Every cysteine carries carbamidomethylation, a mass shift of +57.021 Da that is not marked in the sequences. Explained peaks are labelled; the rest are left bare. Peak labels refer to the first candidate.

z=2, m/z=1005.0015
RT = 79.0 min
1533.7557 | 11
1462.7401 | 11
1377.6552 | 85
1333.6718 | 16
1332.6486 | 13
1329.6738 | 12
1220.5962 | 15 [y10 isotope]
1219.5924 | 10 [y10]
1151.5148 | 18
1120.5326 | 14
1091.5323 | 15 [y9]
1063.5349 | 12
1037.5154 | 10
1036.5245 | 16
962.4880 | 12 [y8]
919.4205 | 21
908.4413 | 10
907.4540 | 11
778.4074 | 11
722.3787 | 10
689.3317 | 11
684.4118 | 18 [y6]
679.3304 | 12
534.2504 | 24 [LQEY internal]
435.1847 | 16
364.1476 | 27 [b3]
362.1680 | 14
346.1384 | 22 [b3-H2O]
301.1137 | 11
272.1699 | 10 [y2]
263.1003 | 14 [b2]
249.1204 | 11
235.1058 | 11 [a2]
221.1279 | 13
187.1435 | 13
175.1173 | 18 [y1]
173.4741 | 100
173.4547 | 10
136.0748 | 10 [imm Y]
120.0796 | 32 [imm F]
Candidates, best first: {"DFTLAELQEYDGLKNPR": "almost certain"}
Chemical formula: C89H137N23O30
Precursor error: -0.9 ppm
Matched intensity: 33%
Bonds covered: 8 of 16
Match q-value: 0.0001
Order not fixed by the main ion series: D1-F2, L4-L7, Y10-D11, G12-N15

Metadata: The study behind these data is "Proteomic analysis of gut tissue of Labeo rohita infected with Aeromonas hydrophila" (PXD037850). The sample was obtained from Labeo rohita. Recorded for this sample: material: intestine tissue; treatment: vehicle (PBS injection); time: 48 hours post infection. Digestion enzyme: trypsin. Instrument: Orbitrap Fusion (fragmentation by HCD).